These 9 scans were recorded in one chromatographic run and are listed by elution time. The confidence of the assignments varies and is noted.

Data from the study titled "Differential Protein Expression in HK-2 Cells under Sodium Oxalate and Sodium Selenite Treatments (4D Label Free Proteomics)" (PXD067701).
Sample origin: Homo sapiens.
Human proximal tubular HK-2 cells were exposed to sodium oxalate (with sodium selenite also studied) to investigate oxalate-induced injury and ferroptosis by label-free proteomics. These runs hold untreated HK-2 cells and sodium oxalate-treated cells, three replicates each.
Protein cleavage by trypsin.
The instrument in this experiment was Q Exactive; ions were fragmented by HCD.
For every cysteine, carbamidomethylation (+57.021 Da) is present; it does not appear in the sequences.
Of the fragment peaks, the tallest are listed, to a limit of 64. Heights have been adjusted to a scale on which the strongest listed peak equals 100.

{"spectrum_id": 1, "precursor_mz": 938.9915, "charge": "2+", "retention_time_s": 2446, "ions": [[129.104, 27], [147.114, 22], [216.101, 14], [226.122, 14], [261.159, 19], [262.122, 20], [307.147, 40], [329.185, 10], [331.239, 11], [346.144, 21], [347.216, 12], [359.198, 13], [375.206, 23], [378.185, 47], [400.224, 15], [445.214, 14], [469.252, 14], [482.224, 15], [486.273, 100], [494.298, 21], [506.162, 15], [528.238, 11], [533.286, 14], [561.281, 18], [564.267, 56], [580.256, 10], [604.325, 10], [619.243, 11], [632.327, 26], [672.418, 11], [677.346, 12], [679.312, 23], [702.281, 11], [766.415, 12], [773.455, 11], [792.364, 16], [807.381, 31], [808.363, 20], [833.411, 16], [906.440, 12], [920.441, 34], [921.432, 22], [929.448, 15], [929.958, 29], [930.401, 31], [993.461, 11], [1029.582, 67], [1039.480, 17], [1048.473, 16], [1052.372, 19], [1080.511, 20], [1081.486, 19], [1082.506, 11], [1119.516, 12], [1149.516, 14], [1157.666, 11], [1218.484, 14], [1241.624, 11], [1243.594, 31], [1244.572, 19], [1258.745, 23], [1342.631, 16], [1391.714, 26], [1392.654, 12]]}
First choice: ESECITKPVSFLPQNK, probability 99%
Monoisotopic mass: 1875.9400 Da; Explained intensity: 29%; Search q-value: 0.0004
Peaks accounted for:
y1-H2O+: 129.104
y1+: 147.114
y2+: 261.159
y4-NH3+: 469.252
y4+: 486.273
b4+: 506.162
b5+: 619.243
b6-H2O+: 702.281
y13++: 766.415
precursor-H2O++: 929.958
y9+: 1029.582
y10+: 1157.666
y11+: 1258.745
b12+: 1391.714

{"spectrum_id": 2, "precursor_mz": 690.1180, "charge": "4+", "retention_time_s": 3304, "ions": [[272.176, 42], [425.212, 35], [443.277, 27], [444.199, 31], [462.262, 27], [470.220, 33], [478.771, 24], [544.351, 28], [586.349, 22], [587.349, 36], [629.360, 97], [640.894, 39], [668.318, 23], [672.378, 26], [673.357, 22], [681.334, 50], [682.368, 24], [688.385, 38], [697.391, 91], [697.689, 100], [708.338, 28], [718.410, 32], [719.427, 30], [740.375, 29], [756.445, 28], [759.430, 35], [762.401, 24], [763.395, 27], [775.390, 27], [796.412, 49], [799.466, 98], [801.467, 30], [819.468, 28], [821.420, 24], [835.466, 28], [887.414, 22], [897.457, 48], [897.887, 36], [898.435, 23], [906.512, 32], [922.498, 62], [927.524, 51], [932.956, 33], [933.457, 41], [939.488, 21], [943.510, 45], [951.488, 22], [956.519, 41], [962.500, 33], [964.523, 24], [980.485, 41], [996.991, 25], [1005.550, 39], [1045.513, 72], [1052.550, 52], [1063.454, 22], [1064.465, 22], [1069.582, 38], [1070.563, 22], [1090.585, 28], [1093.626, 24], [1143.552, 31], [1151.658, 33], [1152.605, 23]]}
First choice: QAELLLPGAEFHHYVGGPTETHVVR, probability 60%; or none of these, probability 40%
Peaks accounted for:
y16++: 932.956
y16++ iso1: 933.457
y18++: 996.991
y19++: 1045.513
y10+: 1052.550
b11-NH3+: 1152.605

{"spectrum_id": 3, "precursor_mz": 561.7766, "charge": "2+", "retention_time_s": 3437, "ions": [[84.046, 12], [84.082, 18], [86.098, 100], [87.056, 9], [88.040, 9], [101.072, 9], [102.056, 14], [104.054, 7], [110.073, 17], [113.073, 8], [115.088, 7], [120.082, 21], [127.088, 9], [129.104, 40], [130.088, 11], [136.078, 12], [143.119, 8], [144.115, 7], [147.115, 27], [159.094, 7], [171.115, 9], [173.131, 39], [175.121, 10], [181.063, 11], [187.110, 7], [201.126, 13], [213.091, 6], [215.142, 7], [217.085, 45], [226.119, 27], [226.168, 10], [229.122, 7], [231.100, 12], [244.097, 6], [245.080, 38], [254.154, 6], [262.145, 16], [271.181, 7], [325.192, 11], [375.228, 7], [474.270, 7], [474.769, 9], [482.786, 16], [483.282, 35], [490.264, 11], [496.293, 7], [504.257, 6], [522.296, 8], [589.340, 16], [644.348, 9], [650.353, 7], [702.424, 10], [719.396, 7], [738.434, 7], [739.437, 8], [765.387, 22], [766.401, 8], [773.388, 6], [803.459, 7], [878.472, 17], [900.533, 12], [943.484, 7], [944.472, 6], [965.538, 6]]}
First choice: DELDQFLDK, probability 99%
Monoisotopic mass: 1121.5241 Da; Explained intensity: 48%; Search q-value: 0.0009
Peaks accounted for:
immonium E-H2O: 84.046
immonium K-NH3: 84.082
immonium L/I: 86.098
a1+: 88.040
immonium Q: 101.072
immonium E: 102.056
immonium F: 120.082
y1-H2O+: 129.104
y1-NH3+: 130.088
y1+: 147.115
a2+: 217.085
b2+: 245.080
y2+: 262.145
y3+: 375.228
y8++: 504.257
y4+: 522.296
y5+: 650.353
y6+: 765.387
y7+: 878.472

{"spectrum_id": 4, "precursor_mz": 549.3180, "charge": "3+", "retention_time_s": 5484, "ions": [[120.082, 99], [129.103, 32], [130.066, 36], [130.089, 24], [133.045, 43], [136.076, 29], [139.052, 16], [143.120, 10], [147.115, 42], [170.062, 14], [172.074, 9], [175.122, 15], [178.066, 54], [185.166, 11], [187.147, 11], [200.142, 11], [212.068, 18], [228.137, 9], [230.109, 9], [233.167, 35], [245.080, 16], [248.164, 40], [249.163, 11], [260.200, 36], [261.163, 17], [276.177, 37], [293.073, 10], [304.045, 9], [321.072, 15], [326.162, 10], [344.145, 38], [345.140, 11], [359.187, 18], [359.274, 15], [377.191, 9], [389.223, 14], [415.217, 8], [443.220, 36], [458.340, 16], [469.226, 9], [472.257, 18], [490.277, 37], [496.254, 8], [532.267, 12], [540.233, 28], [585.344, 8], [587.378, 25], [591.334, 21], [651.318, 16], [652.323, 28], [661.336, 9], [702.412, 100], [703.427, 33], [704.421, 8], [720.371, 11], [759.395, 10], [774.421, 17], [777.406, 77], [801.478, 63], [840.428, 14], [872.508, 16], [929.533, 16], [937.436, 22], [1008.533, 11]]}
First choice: IFQTLNGAVDEVVLK, probability 99%
Monoisotopic mass: 1644.9087 Da; Explained intensity: 45%; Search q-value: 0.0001
Peaks accounted for:
immonium F: 120.082
y1-H2O+: 129.103
y1-NH3+: 130.089
y1+: 147.115
GAV internal: 228.137
a2+: 233.167
y2+: 260.200
b2+: 261.163
y3+: 359.274
b3+: 389.223
VDEV internal: 443.220
y4+: 458.340
b4-H2O+: 472.257
b4+: 490.277
b5-H2O+: 585.344
y5+: 587.378
y6+: 702.412
b7+: 774.421
y7+: 801.478
y8+: 872.508
y9+: 929.533

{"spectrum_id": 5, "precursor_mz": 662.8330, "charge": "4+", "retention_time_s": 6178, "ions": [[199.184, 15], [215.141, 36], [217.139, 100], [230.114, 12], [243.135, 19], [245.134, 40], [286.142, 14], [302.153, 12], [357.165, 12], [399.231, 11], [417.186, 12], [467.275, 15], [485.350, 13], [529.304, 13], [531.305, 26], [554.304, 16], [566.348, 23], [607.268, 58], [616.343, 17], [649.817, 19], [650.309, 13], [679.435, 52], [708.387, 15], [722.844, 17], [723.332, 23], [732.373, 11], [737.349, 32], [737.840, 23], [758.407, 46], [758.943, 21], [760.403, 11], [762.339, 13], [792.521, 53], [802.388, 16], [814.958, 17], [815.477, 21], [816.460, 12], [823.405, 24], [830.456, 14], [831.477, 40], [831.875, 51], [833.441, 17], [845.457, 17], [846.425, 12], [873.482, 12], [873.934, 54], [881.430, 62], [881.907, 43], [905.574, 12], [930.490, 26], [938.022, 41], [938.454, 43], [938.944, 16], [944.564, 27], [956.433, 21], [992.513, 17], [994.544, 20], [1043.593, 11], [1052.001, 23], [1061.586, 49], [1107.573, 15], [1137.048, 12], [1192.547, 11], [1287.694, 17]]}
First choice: MLMGLDLLVFAHDHVGHGQSEGER, probability 90%
Monoisotopic mass: 2647.2635 Da; Explained intensity: 17%; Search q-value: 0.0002
Peaks accounted for:
a2+: 217.139
b2+: 245.134
y7+: 762.339
y15++: 831.875
y9+: 956.433
y19++: 1052.001
y21++: 1137.048
y11+: 1192.547
Likely also present: RPNVVLLLTDDQDEVLGGMTPLKK, charge 4, m/z 663.63; its peaks: b4+ 467.275, y8+ 831.477, y9+ 944.564, y12+ 1287.694

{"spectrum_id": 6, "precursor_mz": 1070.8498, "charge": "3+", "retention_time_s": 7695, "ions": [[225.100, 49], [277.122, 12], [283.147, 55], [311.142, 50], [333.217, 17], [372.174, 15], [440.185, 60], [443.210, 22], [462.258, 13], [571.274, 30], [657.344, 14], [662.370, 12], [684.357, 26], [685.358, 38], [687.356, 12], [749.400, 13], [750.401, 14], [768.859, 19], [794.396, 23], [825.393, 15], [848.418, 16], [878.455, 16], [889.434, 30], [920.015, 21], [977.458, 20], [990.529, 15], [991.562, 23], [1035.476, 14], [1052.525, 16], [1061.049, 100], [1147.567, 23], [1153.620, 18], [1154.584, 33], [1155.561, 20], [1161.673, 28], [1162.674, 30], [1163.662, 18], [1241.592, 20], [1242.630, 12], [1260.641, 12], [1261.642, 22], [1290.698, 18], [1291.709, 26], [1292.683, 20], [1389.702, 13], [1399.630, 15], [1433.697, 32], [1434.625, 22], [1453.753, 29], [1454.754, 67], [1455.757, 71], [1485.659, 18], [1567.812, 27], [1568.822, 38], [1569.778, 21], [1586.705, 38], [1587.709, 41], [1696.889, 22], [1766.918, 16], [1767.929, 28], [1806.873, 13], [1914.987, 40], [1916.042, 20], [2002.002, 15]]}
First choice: RYDSEFQTMLQHLQPTAENAYEYFTK, probability 60%; or none of these, probability 40%
Peaks accounted for:
b12++: 768.859
b13++: 825.393
b14++: 889.434
y8+: 1035.476
b11+: 1399.630

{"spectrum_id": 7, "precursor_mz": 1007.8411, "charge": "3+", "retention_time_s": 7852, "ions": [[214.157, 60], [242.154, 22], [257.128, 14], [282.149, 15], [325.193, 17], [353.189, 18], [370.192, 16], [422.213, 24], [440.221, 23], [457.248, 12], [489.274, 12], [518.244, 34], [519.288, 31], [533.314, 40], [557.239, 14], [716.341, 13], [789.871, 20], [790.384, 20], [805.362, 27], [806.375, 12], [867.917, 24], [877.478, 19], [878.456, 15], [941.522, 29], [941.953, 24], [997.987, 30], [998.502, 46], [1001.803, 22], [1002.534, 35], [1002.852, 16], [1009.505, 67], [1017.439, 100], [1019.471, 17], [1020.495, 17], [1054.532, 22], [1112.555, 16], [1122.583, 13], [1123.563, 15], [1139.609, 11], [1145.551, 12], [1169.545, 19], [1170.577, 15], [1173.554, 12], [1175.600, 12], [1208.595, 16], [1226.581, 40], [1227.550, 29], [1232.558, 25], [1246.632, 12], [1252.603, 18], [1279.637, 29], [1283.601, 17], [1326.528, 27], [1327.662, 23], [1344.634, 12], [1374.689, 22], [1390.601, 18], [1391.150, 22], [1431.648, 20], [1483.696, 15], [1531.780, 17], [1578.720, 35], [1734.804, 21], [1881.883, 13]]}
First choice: QIGASLNDDILFGVFAQSKPDSAEPMDR, probability 99%
Monoisotopic mass: 3020.4550 Da; Explained intensity: 51%; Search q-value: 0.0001
Peaks accounted for:
a2+: 214.157
b2+: 242.154
b3-NH3+: 282.149
b4-NH3+: 353.189
b5-NH3+: 440.221
b5+: 457.248
DILF internal: 489.274
y4+: 518.244
y13++: 716.341
y14++: 789.871
y7+: 805.362
y16++: 867.917
y18++: 997.987
precursor-H2O+++: 1001.803
b10-H2O+: 1009.505
y9+: 1017.439
y19++: 1054.532
b11-H2O+: 1122.583
b11-NH3+: 1123.563
y21++: 1169.545
y22++: 1226.581
y11+: 1232.558
b24++: 1252.603
b13-NH3+: 1327.662
y13+: 1431.648
y14+: 1578.720
y16+: 1734.804
y17+: 1881.883

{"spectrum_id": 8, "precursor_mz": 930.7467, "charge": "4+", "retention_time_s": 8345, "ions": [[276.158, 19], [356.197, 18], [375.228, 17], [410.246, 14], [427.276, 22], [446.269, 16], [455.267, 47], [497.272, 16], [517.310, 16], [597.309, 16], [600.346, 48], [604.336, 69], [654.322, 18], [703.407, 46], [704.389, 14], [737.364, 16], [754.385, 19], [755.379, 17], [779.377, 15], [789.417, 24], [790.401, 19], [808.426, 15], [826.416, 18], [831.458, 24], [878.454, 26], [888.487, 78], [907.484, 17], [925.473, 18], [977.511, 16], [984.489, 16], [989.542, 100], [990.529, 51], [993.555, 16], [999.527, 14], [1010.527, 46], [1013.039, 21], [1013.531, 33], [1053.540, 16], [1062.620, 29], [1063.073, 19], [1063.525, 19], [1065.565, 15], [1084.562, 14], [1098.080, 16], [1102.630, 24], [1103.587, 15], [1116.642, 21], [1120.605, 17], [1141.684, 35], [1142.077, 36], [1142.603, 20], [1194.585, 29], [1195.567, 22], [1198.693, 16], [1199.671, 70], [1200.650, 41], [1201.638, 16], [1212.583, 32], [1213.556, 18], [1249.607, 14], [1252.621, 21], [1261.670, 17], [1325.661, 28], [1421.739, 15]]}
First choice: GLQGVGPGSNDETLLSAVASALHTSSAPITGQVSAAVEK, probability 90%
Monoisotopic mass: 3718.9014 Da; Explained intensity: 45%; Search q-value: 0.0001
Peaks accounted for:
y2+: 276.158
b4+: 356.197
y3+: 375.228
y4+: 446.269
b5+: 455.267
y5+: 517.310
y12++: 600.346
y6+: 604.336
y7+: 703.407
y8+: 831.458
y9+: 888.487
y19-NH3++: 925.473
y20++: 977.511
y10+: 989.542
y21++: 1013.039
y23++: 1098.080
y11+: 1102.630
y12+: 1199.671
b13+: 1212.583
b27-NH3++: 1252.621
b14+: 1325.661

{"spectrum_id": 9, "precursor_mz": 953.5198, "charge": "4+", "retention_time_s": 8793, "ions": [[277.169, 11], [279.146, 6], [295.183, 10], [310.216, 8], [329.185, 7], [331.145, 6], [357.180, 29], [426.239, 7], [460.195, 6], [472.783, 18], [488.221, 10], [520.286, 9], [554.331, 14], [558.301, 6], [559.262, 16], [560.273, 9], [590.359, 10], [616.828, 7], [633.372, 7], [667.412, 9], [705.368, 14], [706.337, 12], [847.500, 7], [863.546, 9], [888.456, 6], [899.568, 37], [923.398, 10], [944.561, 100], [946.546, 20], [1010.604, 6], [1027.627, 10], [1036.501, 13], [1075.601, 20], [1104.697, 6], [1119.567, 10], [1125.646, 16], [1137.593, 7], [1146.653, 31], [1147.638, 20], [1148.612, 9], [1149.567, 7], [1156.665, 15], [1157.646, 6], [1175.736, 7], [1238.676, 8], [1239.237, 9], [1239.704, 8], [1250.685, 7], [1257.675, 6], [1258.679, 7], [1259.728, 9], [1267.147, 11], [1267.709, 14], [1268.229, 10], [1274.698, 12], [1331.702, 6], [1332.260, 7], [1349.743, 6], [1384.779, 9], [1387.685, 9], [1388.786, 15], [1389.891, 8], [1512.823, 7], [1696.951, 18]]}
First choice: DAAVMAFGCILEGPEPSQLKPLVIQAMPTLIELMK, probability 90%
Monoisotopic mass: 3809.9844 Da; Explained intensity: 43%; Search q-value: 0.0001
Peaks accounted for:
PLV internal: 310.216
a4+: 329.185
GCI internal: 331.145
b4+: 357.180
PSQL internal: 426.239
y8++: 472.783
b5+: 488.221
y4+: 520.286
b6+: 559.262
y5+: 633.372
PTLIEL internal: 667.412
b7+: 706.337
y7+: 847.500
b9+: 923.398
y8+: 944.561
y9+: 1075.601
y10+: 1146.653
b11+: 1149.567
y11-NH3+: 1257.675
y11-NH3+ iso1: 1258.679
y11+: 1274.698